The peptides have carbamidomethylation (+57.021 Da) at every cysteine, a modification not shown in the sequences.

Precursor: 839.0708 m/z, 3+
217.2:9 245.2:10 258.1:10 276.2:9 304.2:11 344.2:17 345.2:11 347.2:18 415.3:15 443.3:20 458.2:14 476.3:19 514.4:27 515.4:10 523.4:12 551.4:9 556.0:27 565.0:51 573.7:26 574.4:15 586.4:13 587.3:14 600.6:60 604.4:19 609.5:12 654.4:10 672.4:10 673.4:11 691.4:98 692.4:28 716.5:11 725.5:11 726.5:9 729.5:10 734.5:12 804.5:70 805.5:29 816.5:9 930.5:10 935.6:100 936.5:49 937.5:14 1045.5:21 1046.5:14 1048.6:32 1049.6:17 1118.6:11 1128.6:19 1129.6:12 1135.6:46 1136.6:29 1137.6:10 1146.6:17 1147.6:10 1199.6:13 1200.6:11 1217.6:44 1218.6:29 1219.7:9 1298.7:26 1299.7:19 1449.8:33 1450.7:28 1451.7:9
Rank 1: VPFVAGTGSNDTAYSIMLSQEAEK (95%)
Mods: none; Formula: C109H171N27O39S; Monoisotopic mass: 2514.1948 Da; Share of listed intensity explained: 84%; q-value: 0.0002; Neutral mass: 2514.191 Da
Fragment annotation:
m/z 276.2: y2
m/z 344.2: b3
m/z 347.2: y3
m/z 415.3: a4
m/z 443.3: b4
m/z 458.2: y4-H2O
m/z 476.3: y4
m/z 514.4: b5
m/z 515.4: b5 M+1
m/z 565.0: b12-H2O++
m/z 586.4: y5-H2O
m/z 587.3: y5-NH3
m/z 600.6: b13-H2O++
m/z 604.4: y5
m/z 609.5: b13++
m/z 654.4: b7-H2O
m/z 672.4: b7
m/z 673.4: y6-H2O
m/z 691.4: y6
m/z 692.4: y6 M+1
m/z 725.5: b15-H2O++
m/z 729.5: b8
m/z 734.5: b15++
m/z 804.5: y7
m/z 805.5: y7 M+1
m/z 816.5: b9
m/z 930.5: b10
m/z 935.6: y8
m/z 936.5: y8 M+1
m/z 1045.5: b11
m/z 1046.5: b11 M+1
m/z 1048.6: y9
m/z 1049.6: y9 M+1
m/z 1128.6: b12-H2O
m/z 1129.6: b12-H2O M+1
m/z 1135.6: y10
m/z 1136.6: y10 M+1
m/z 1146.6: b12
m/z 1147.6: b12 M+1
m/z 1199.6: b13-H2O or y23-H2O++
m/z 1217.6: b13
m/z 1218.6: b13 M+1
m/z 1298.7: y11
m/z 1299.7: y11 M+1
m/z 1449.8: b15-H2O
m/z 1450.7: b15-H2O M+1

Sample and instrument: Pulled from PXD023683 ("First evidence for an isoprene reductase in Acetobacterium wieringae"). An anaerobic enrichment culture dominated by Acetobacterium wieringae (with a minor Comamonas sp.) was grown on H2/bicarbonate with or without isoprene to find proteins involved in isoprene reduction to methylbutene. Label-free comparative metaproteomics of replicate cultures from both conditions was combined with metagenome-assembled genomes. The sample: organism: enrichment culture (Acetobacterium wieringae and Comamonas sp.); material: cells; medium: H2/bicarbonate minimal medium; treatment: isoprene; time: 10 days. Proteolytic enzyme: trypsin. Mass spectrometer Orbitrap Fusion Lumos, fragmentation HCD. Fragments were measured at unit resolution, so match them within 0.5 m/z.